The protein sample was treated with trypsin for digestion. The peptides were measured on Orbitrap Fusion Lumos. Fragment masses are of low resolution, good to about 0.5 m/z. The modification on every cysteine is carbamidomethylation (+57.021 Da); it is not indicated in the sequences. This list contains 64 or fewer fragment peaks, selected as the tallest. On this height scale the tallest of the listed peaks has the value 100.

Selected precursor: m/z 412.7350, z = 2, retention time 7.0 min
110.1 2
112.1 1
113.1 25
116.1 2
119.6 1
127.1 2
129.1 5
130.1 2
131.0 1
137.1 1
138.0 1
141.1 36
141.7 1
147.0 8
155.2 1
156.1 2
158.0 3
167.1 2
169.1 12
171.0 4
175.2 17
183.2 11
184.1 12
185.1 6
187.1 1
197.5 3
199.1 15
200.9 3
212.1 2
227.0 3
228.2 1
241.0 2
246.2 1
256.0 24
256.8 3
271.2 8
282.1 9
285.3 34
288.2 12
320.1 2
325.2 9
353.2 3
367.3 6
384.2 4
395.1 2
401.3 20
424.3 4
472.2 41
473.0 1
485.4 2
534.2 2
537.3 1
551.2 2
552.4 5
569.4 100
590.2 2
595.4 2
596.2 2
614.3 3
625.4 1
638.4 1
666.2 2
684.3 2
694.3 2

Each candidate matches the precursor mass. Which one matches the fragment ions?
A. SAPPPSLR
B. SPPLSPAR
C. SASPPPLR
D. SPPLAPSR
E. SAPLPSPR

The answer is A.

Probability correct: 98%
Fragment assignments: 175.2: y1 | 288.2: y2 | 472.2: y4 | 569.4: y5 | 285.3: y5++ | 256.0: b3 | 353.2: b4 | 158.0: y1-NH3 | 271.2: y2-NH3 | 552.4: y5-NH3 | 141.1: b2-H2O